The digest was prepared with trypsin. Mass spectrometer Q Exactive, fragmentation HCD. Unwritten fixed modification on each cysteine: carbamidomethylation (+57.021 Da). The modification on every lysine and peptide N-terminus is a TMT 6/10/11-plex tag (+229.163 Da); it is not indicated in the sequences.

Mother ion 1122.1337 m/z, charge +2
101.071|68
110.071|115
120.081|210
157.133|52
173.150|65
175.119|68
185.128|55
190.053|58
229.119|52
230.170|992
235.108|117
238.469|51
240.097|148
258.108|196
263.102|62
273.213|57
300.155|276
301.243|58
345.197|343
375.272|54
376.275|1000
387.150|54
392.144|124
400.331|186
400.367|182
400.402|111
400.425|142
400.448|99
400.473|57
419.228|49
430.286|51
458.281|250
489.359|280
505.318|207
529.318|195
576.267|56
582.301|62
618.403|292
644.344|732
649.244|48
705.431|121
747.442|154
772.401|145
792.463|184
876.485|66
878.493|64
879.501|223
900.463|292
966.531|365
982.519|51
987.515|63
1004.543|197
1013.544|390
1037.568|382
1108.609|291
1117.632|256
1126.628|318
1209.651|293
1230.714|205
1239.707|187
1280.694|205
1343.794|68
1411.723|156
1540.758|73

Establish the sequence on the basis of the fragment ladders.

The neutral mass of the precursor (m/z 1122.1337, 2+) is 2242.253 Da.

Beginning at water plus a proton (19.018), read the y ions from the C-terminus:
y1 376.275: +357.257 = K(+229.16)
y2 489.359: +113.084 = L/I
y3 618.403: +129.044 = E
y4 747.442: +129.039 = E
y5 876.485: +129.043 = E
y6 1004.543: +128.058 = Q
y7 1117.632: +113.089 = L/I
y8 1230.714: +113.082 = L/I
y9 1343.794: +113.080 = L/I
Difference between MH+ and the last y ion: 899.47 = an open gap

We read the b series from the N-terminus, starting from a proton (1.007):
b1 345.197: +344.190 = D with the terminal +229.16
b2 458.281: +113.084 = L/I
b3 529.318: +71.037 = A
b4 644.344: +115.026 = D
b5 772.401: +128.057 = Q
b6 900.463: +128.062 = Q
b7 1013.544: +113.081 = L/I
b8 1126.628: +113.084 = L/I
b9 1239.707: +113.079 = L/I

We match the spectrum to DLADQQLLIQEEEIK, calculated mass 2242.246 Da. The steps do not tell L from I, so the letters chosen there are not shown by the ladders.

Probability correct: 99%
Explained peaks: 101.071 is imm. Q; 157.133 is internal-LA-CO; 185.128 is internal-LA; 230.170 is intact tag; 240.097 is internal-QE-H2O; 258.108 is internal-QE; 300.155 is internal-LAD; 345.197 is b1; 376.275 is y1; 387.150 is internal-QEE; 430.286 is a2; 458.281 is b2; 489.359 is y2; 529.318 is b3; 618.403 is y3; 644.344 is b4; 747.442 is y4; 772.401 is b5; 876.485 is y5; 900.463 is b6; 987.515 is y6-NH3; 1004.543 is y6; 1013.544 is b7; 1108.609 is b8-H2O; 1117.632 is y7; 1126.628 is b8; 1230.714 is y8; 1239.707 is b9; 1343.794 is y9